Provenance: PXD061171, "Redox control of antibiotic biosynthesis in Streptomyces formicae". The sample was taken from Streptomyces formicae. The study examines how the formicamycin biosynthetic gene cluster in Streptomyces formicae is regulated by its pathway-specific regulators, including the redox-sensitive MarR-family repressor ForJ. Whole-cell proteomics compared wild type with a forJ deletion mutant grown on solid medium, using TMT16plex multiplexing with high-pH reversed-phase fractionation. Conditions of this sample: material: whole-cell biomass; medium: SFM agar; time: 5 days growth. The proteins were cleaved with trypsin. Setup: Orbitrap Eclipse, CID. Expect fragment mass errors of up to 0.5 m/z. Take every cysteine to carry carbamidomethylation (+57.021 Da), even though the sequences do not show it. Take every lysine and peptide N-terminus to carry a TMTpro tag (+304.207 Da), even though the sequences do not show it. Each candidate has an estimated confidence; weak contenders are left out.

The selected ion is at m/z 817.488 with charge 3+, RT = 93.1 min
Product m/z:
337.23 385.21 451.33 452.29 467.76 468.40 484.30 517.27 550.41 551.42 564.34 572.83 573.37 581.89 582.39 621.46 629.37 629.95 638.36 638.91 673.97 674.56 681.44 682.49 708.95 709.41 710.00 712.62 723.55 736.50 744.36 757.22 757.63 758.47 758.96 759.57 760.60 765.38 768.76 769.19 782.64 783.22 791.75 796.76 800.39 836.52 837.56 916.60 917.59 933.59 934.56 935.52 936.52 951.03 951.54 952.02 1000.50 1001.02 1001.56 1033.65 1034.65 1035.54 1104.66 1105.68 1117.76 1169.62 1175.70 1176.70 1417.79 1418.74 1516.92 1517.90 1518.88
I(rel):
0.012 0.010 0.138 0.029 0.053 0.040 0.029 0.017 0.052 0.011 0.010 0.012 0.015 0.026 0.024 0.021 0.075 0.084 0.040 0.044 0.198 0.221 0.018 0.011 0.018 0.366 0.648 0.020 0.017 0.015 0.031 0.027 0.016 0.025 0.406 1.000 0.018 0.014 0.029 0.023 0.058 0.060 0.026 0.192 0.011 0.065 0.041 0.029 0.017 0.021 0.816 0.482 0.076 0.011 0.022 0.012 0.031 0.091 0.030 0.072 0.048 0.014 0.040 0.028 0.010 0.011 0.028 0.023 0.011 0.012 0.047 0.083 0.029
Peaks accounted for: y1 (451.33); y2 (550.41); y2 isotope (551.42); b9++ (581.89); y3 (621.46); b10-H2O++ (629.37); b10++ (638.36); b11++ (673.97); b12++ (709.41); y4 (736.50); b13++ (758.96); y13++ (759.57); b5 (836.52); b6 (933.59); y6 (934.56); y6 isotope (935.52); b18++ (1001.02); y7 (1033.65); y7 isotope (1034.65); y8 (1104.66); y8 isotope (1105.68); y9 (1175.70); y9 isotope (1176.70); b13 (1516.92); y13 (1517.90); y13 isotope (1518.88)
Rank 1: FTAVLPAGTLAAVPTDAVK - very high, 99%
Mods: only the fixed ones; Calculated monoisotopic mass: 2449.4441 Da; Matched intensity: 66%; Bond coverage: 11 of 18; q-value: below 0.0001; Organism: Streptomyces formicae; Measured neutral mass: 2449.442 Da; Stretches of unproven order: F1-L5, A7-T9, P14-T15